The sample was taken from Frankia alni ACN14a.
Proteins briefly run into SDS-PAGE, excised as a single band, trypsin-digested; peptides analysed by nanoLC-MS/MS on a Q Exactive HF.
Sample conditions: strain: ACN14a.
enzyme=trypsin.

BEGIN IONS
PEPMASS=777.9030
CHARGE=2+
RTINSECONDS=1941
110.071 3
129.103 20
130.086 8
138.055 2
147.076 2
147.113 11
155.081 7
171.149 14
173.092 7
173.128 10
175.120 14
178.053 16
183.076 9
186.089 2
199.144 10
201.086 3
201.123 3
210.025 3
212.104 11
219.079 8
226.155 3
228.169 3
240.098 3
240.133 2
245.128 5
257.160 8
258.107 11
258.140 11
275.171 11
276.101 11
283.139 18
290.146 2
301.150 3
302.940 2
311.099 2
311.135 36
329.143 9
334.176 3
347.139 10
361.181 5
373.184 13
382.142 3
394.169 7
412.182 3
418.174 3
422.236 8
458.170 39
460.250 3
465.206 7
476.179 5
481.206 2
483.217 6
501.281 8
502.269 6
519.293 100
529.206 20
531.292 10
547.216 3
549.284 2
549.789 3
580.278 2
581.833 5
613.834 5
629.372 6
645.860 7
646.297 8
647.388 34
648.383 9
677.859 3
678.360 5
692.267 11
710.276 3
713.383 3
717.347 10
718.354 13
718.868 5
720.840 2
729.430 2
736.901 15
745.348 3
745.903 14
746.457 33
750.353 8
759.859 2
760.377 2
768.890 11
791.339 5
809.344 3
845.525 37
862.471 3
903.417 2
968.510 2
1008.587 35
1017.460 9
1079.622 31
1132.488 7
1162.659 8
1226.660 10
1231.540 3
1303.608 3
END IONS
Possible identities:
1. EAGAM[Oxidation]AYVVKPFQK (99%)
Molecular formula: C71H111N17O20S | Calculated mass: 1553.7912 Da | Explained intensity: 70% | Bonds covered: 13 of 13 | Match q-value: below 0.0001 | Source protein: Transcriptional regulatory protein PdtaR (FRAAL4619, Q0RGX5) | Position in protein: 100-113 | Protein's organism: Frankia alni
Fragment assignments:
129.103	y1-H2O+
130.086	y1-NH3+
147.113	y1+
173.092	a2+
183.076	b2-H2O+
201.086	b2+
219.079	internal-AM[Oxidation]
226.155	internal-KP
228.169	internal-VK
240.098	b3-H2O+
245.128	internal-PF
257.160	y2-H2O+
258.107	b3+
258.140	y2-NH3+
275.171	y2+
276.101	internal-GAM[Oxidation]
301.150	a4+
311.135	b4-H2O+
329.143	b4+
334.176	internal-AYV
347.139	internal-AGAM[Oxidation]
373.184	internal-PFQ
382.142	internal-M[Oxidation]AY
412.182	b5-CH4SO+
422.236	y3+
458.170	b5-H2O+
476.179	b5+
483.217	b6-CH4SO+
501.281	y4-H2O+
502.269	y4-NH3+
519.293	y4+
529.206	b6-H2O+
547.216	b6+
581.833	y10-CH4SO++
613.834	y10++
645.860	y12-CH4SO++
647.388	y5+
677.859	y12++
692.267	b7-H2O+
710.276	b7+
713.383	y13++
729.430	y6-NH3+
745.348	b8-CH4SO+
745.903	precursor-CH4SO++
746.457	y6+
768.890	precursor-H2O++
791.339	b8-H2O+
809.344	b8+
845.525	y7+
1008.587	y8+
1079.622	y9+
1162.659	y10-CH4SO+
1226.660	y10+
Likely co-fragmented peptide: VVVDKENTTIVDGGGEADAVADR, 3+, precursor 777.39. Ions: y1+ 175.120, b2+ 199.144, y2+ 290.146, y3+ 361.181, y4+ 460.250, y5+ 531.292, y7+ 717.347, y9+ 903.417, y11+ 1017.460, y12+ 1132.488